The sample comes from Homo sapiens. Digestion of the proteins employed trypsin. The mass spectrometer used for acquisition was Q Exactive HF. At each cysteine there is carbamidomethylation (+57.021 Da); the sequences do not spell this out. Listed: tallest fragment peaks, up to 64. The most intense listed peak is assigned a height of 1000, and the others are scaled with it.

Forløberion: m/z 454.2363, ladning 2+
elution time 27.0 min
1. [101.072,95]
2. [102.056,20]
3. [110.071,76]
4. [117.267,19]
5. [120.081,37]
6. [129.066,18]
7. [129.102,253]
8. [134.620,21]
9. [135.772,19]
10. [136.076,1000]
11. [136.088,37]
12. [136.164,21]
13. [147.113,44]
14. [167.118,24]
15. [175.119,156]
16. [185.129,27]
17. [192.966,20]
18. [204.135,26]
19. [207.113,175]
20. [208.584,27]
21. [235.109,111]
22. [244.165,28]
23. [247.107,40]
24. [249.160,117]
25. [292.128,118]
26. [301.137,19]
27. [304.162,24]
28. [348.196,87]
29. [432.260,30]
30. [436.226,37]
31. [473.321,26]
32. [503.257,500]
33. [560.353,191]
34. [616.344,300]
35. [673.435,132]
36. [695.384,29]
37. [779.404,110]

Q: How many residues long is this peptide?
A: 8 residues.

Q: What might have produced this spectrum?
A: GAYLAQER 0.99

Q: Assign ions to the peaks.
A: 101.072 = a2 | 102.056 = imm. E | 129.066 = b2 | 136.076 = imm. Y | 175.119 = y1 | 185.129 = internal LA | 207.113 = internal AY-28 | 235.109 = internal AY | 292.128 = b3 | 304.162 = y2 | 503.257 = y4 | 616.344 = y5 | 779.404 = y6

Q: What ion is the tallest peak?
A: The signal at m/z 136.076 corresponds to imm. Y, namely the immonium ion of tyrosine.

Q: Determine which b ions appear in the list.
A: b2 and b3.

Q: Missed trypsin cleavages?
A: No missed cleavages.

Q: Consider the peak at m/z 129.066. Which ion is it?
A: Ion: b2. m/z: 129.066. Corresponds to the first 2 residues (GA), charge 1+.